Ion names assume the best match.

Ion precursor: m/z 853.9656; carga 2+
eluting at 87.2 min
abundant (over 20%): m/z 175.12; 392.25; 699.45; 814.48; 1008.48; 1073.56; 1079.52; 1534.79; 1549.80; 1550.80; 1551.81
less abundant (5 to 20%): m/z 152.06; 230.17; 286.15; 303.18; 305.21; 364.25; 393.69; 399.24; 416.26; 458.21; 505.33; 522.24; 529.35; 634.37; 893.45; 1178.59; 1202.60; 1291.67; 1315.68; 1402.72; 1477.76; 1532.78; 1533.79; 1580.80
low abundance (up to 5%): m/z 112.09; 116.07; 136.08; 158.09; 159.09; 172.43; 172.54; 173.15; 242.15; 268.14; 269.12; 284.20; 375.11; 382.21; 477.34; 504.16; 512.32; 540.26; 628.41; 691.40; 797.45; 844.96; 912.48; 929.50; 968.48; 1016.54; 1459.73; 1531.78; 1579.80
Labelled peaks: 699.45 y6 | 814.48 y7 | 175.12 y1 | 1073.56 y10 | 1079.52 b8 | 392.25 b1 | 1008.48 b7 | 634.37 b3 | 1178.59 b9 | 286.15 y2-NH3 | 1202.60 y11 | 1315.68 y12 | 505.33 b2 | 305.21 whole tag | 416.26 y3 | 303.18 y2 | 529.35 y4 | 893.45 b6 | 1291.67 b10 | 364.25 a1 | 399.24 y3-NH3 | 158.09 y1-NH3 | 242.15 int. LQ | 628.41 y5 | 112.09 immonium R-NH3 | 512.32 y4-NH3 | 477.34 a2 | 375.11 int. GSDD | 929.50 y8 | 691.40 b4 | 284.20 int. AVL | 1016.54 y9 | 844.96 precursor-H2O 2+ | 797.45 y7-NH3 | 912.48 y8-NH3
Sequence: [TMTpro]-SLEGSDDAVLLQR
Match probability: 99%
Modified residues: a TMTpro tag on the N-terminus
Molecular formula: C66[13C]7H124N18[15N]2O26
Calculated monoisotopic mass: 1705.9171 Da
Mass error: -0.3 ppm
Intensity explained: 59%
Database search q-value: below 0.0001
Organism: Homo sapiens
Order not fixed by the main ion series: none

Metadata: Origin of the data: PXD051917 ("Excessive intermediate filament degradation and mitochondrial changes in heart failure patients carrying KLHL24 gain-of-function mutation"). The sample was sourced from Homo sapiens. Enzyme used for proteolysis: trypsin. The fragmentation method was HCD, and the measurements were made on Orbitrap Exploris 480.